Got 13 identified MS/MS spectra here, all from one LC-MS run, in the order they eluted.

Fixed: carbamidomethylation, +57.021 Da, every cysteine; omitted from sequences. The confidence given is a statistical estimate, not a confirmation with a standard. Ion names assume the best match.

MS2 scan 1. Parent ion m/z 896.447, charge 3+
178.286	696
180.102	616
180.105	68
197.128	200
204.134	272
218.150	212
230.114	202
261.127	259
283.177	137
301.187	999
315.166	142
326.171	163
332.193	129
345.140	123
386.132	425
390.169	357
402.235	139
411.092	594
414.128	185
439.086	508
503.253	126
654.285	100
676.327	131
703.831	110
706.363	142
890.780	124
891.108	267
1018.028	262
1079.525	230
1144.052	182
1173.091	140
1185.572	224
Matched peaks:
mz,ion
204.134,y2 +GK
301.187,y3 +P
402.235,y4 +T
230.114,b2 +TQ
345.140,b3 +D
654.285,b6 +ATH
1079.525,b21++
283.177,y3-H2O
1185.572,b23-NH3++
890.780,p-NH3+++
315.166,int. NSL
891.108,p-NH3+++ isotope
Proposed sequence: TQDATHGNSLSHRVPGSIGQNQTPGK (0.90)
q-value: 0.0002; Measured neutral mass: 2686.319 Da

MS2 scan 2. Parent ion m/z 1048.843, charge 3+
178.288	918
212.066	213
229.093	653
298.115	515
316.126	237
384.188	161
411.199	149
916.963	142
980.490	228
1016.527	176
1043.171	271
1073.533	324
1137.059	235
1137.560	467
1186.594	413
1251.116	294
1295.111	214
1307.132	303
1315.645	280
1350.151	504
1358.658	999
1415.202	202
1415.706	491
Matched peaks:
mz,ion
980.490,y15++
1137.059,y18++ +QNA
1186.594,y19++ +V
1251.116,y20++ +E
1358.658,y22++ +SQ
1415.202,y23++ +L
229.093,b2 +NN
316.126,b3 +S
1350.151,y22-NH3++
212.066,b2-NH3
298.115,b3-H2O
411.199,b4-H2O
1043.171,p-NH3+++
1137.560,y18++ isotope
1415.706,y23++ isotope
Proposed sequence: NNSLSQEVQNAQHQREELERENNHLK (0.90)
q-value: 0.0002; Measured neutral mass: 3143.507 Da

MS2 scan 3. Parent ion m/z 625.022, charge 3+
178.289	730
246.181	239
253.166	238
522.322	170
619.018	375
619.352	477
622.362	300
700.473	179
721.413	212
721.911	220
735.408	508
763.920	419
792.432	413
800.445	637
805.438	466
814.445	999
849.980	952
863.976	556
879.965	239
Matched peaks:
mz,ion
246.181,y2 +VK
522.322,b8++
622.362,b10++ +EA
735.408,b12++ +PE
763.920,b13++ +G
814.445,b14++ +T
863.976,b15++ +V
253.166,b2-NH3
805.438,b14-H2O++
619.018,p-H2O+++
619.352,p-NH3+++
Proposed sequence: LRLVIYEREAPEGTVK (0.90)
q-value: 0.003; Measured neutral mass: 1872.044 Da

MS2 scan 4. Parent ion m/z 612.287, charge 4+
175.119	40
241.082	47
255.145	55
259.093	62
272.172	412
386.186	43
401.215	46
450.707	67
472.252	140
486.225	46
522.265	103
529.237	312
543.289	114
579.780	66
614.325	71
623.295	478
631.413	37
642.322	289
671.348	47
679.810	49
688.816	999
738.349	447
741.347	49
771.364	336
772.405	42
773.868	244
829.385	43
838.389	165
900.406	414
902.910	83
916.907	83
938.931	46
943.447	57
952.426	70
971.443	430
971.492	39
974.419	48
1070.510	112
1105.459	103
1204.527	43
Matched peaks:
mz,ion
175.119,y1 +R
272.172,y2 +P
401.215,y3 +E
472.252,y4 +A
543.289,y5 +A
614.325,y6 +A
671.348,y7 +G
522.265,y10++ +RDT
579.780,y11++ +D
623.295,y12++ +S
688.816,y13++ +M
738.349,y14++ +V
773.868,y15++ +A
838.389,y16++ +E
902.910,y17++ +E
529.237,b4
642.322,b5 +L
771.364,b6 +E
386.186,b6++
900.406,b7 +E
450.707,b7++
971.443,b8 +A
486.225,b8++
1070.510,b9 +V
916.907,b16++
952.426,b17++ +A
255.145,y2-NH3
679.810,y13-H2O++
829.385,y16-H2O++
943.447,a8
241.082,int. EE-H2O
259.093,int. EE
Proposed sequence: RENELEEAVMSDRDTGAAAEPR (0.99)
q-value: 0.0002; Measured neutral mass: 2445.119 Da

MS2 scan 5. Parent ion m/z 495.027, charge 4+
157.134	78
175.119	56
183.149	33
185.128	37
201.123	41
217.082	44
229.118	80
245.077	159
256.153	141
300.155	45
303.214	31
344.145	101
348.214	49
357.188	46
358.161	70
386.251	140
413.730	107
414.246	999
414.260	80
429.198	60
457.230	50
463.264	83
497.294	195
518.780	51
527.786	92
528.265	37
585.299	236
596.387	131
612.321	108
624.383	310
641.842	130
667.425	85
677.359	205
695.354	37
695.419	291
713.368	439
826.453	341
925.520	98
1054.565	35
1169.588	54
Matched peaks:
mz,ion
175.119,y1 +R
303.214,y2 +K
497.294,y4 +GH
612.321,y5 +D
713.368,y6 +T
357.188,y6++
826.453,y7 +I
413.730,y7++
925.520,y8 +V
463.264,y8++
1054.565,y9 +E
527.786,y9++
1169.588,y10 +D
585.299,y10++
641.842,y11++ +L
677.359,y12++ +A
414.246,b4
256.153,b5++ +P
624.383,b6 +I
695.419,b7 +A
348.214,b7++
695.354,y6-H2O
518.780,y9-H2O++
386.251,a4
596.387,a6
667.425,a7
157.134,int. IA-CO
185.128,int. IA
201.123,int. SL
217.082,int. TD
229.118,int. LD
245.077,int. DE
300.155,int. ALD
344.145,int. DEV
358.161,int. LDE
429.198,int. ALDE
457.230,int. LDEV
Proposed sequence: RGSLPIALDEVITDGHKR (0.99)
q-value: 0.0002; Measured neutral mass: 1976.079 Da

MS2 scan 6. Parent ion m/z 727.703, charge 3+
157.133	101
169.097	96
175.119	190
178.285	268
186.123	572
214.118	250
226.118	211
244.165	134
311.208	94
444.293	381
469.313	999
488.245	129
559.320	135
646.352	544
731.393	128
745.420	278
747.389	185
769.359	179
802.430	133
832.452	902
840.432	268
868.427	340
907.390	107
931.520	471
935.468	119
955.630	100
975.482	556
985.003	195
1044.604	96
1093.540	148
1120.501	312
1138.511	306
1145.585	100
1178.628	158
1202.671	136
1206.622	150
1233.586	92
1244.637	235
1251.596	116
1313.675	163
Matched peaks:
mz,ion
747.389,y6
975.482,y8 +PM
488.245,y8++
1145.585,y10 +GL
1313.675,y12 +PA
769.359,b7
868.427,b8 +V
1093.540,b11 +PAG
1206.622,b12 +L
840.432,a8
1178.628,a12
226.118,int. PAG
Proposed sequence: ENSRGPQVPAGLPMTEEQLK (0.90)
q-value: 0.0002; Measured neutral mass: 2180.087 Da

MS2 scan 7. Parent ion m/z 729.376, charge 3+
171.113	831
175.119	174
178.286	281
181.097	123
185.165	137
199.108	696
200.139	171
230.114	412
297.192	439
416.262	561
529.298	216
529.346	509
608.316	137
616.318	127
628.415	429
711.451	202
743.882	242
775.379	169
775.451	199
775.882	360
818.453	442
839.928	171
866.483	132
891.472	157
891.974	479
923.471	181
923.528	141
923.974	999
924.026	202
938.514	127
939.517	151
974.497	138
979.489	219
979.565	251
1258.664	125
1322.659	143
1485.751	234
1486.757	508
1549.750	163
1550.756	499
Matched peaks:
mz,ion
175.119,y1 +R
416.262,y4 +GLA
529.346,y5 +I
628.415,y6 +V
775.451,y7 +M(+15.99)
938.514,y8 +Y
1549.750,y14
775.379,y14++
923.471,y17++ +PAK
711.451,y7-CH4SO
1485.751,y14-CH4SO
891.472,y17-CH4SO++
297.192,int. PAK
939.517,y8 isotope
Proposed sequence: AAPTPAKPMGPNDYM(+15.99)VIGLAR (0.90)
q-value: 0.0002; Measured neutral mass: 2185.106 Da

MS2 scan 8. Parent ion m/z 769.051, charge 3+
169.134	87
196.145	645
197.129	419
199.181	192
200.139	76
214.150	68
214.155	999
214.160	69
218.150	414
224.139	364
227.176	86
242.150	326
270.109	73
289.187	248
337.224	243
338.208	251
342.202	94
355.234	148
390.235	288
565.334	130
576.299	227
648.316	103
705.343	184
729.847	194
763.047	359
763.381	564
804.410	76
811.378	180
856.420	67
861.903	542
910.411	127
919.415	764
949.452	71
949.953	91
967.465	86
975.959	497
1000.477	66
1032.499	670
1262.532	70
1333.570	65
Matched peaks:
mz,ion
218.150,y2 +AK
289.187,y3 +A
390.235,y4 +T
576.299,y6 +GE
705.343,y7 +E
804.410,y8 +V
967.465,y9 +Y
648.316,y12++ +GRD
729.847,y13++ +Y
811.378,y14++ +Y
861.903,y15++ +T
919.415,y16++ +D
975.959,y17++ +L
1032.499,y18++ +L
242.150,b2 +QI
355.234,b3 +L
200.139,y2-H2O
910.411,y16-H2O++
224.139,b2-H2O
337.224,b3-H2O
338.208,b3-NH3
565.334,b5-H2O
856.420,b14-H2O++
949.953,b16-NH3++
1000.477,b17-NH3++
214.155,a2
763.047,p-H2O+++
763.381,p-NH3+++
199.181,int. IL-CO
227.176,int. IL
342.202,int. LLD
Proposed sequence: QILLDTYYGRDYVEGETAAK (0.99)
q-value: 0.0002; Measured neutral mass: 2304.131 Da

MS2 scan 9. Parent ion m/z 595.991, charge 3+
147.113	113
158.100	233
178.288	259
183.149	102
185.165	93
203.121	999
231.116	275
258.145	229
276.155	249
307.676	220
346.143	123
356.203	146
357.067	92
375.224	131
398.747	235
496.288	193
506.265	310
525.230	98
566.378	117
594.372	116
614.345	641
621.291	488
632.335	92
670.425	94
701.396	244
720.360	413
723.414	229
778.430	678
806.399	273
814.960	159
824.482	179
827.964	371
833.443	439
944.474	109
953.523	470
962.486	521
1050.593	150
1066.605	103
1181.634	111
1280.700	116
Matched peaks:
mz,ion
147.113,y1 +K
276.155,y2 +E
375.224,y3 +V
506.265,y4 +M
621.291,y5 +D
720.360,y6 +V
833.443,y7 +L
962.486,y8 +E
778.430,y13++
827.964,y14++ +V
231.116,b2 +MV
614.345,b5 +VRQ
307.676,b5++
356.203,b6++ +P
824.482,b7 +L
953.523,b8 +E
1066.605,b9 +L
1280.700,b11 +VD
258.145,y2-H2O
944.474,y8-H2O
203.121,a2
346.143,int. VDM
Proposed sequence: MVVRQPLELVDMVEK (0.99)
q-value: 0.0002; Measured neutral mass: 1784.951 Da

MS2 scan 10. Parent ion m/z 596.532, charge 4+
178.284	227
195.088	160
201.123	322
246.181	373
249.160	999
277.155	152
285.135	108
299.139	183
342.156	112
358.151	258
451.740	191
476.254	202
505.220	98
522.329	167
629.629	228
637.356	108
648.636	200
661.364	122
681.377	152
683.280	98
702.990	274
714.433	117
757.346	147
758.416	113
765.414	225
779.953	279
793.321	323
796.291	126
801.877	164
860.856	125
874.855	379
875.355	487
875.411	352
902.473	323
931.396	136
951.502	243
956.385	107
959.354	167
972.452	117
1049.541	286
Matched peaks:
mz,ion
246.181,y2 +VK
522.329,y4 +YI
637.356,y5 +D
765.414,y6 +Q
902.473,y7 +H
451.740,y7++
1049.541,y8 +F
801.877,y12++
875.411,y13++ +F
629.629,y14+++ +H
972.452,y15++ +G
648.636,y15+++
702.990,y16+++ +Y
757.346,y17+++ +Y
277.155,b2 +LY
931.396,b14++
249.160,a2
195.088,int. GH
285.135,int. HF
342.156,int. GHF
358.151,int. YGH
505.220,int. YGHF
Proposed sequence: LYYGHFMCYVFHQDYIVK (0.99)
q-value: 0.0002; Measured neutral mass: 2382.099 Da

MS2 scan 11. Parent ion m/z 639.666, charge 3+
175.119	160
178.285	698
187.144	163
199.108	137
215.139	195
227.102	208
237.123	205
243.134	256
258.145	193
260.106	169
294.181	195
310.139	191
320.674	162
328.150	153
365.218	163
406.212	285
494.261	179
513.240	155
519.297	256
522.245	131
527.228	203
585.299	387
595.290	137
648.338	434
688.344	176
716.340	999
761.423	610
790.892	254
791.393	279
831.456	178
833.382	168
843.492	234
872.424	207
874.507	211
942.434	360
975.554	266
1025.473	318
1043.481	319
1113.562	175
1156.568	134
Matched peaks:
mz,ion
406.212,y3 +MQK
519.297,y4 +I
648.338,y5 +E
761.423,y6 +L
874.507,y7 +L
975.554,y8 +T
243.134,b2 +IE
585.299,b5 +RGE
716.340,b6 +M
942.434,b8 +PE
1043.481,b9 +T
522.245,b9++
1156.568,b10 +L
258.145,y2-NH3
1025.473,b9-H2O
513.240,b9-H2O++
215.139,a2
688.344,a6
199.108,int. PE-CO
227.102,int. PE
260.106,int. MQ
310.139,int. PET-H2O
328.150,int. PET
Proposed sequence: IERGEMPETLLEIMQK (0.99)
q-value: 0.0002; Measured neutral mass: 1915.976 Da

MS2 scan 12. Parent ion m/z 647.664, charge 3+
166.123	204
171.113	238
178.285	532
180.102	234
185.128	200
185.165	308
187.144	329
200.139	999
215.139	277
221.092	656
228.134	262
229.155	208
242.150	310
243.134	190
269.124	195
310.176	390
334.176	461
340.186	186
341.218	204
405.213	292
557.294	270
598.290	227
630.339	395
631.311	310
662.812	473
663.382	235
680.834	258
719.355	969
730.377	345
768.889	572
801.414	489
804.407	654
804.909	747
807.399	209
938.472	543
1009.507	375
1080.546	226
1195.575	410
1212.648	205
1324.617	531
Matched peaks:
mz,ion
310.176,y2 +YK
631.311,y5 +GTY
730.377,y6 +V
801.414,y7 +A
938.472,y8 +H
1009.507,y9 +A
1080.546,y10 +A
1195.575,y11 +D
598.290,y11++
1324.617,y12 +E
662.812,y12++
719.355,y13++ +I
768.889,y14++ +V
804.407,y15++ +A
221.092,b2 +YG
334.176,b3 +I
405.213,b4 +A
807.399,b16-H2O++
171.113,int. GI
185.128,int. IA
215.139,int. IE-CO
228.134,int. AVG
242.150,int. GIA
243.134,int. IE
341.218,int. GIAV
804.909,y15++ isotope
Proposed sequence: YGIAVIEDAAHAVGTYYK (0.99)
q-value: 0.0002; Measured neutral mass: 1939.970 Da

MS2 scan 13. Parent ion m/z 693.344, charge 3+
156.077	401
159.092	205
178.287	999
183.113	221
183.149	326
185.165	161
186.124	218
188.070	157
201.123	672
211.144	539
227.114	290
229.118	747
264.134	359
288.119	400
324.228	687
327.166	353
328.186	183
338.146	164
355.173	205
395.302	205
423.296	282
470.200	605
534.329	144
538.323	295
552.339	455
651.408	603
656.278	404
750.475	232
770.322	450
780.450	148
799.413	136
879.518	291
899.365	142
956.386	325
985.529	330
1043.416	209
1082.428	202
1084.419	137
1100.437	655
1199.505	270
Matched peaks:
mz,ion
156.077,y1 +H
227.114,y2 +A
355.173,y3 +Q
470.200,y4 +D
656.278,y5 +W
770.322,y6 +N
899.365,y7 +E
956.386,y8 +G
1043.416,y9 +S
1100.437,y10 +G
1199.505,y11 +V
229.118,b2 +LD
328.186,b3 +V
538.323,b5 +PL
651.408,b6 +L
750.475,b7 +V
879.518,b8 +E
338.146,y3-NH3
1082.428,y10-H2O
201.123,a2
183.149,int. PL-CO
211.144,int. PL
324.228,int. PLL
423.296,int. VPLL
552.339,int. PLLVE
159.092,W immonium
Proposed sequence: LDVPLLVEVGSGENWDQAH (0.99)
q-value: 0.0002; Measured neutral mass: 2077.010 Da

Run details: Material from Escherichia coli was analysed. The study develops and validates false-discovery-rate estimation for protein-protein interactions identified by crosslinking mass spectrometry in E. coli. In this dataset, complexes affinity-purified from E. coli K12 strains with endogenously SPA-tagged RpoB, NusG or YacL were crosslinked with the photoactivatable crosslinker sulfo-SDA. Crosslinked peptides were separated by size exclusion and acquired per fraction in duplicate injections to map the binding site of YacL on RNA polymerase. Conditions of this sample: run type: fraction series; strain: K12; material: affinity pull-down eluate from cell lysate; genotype: SPA-tagged nusG; treatment: anti-FLAG pull-down, bait NusG; extract: sulfo-SDA crosslinked tryptic peptides, peptide size exclusion fraction; fraction: SEC fraction 08. The protease used was trypsin. Instrument = Orbitrap Fusion Lumos.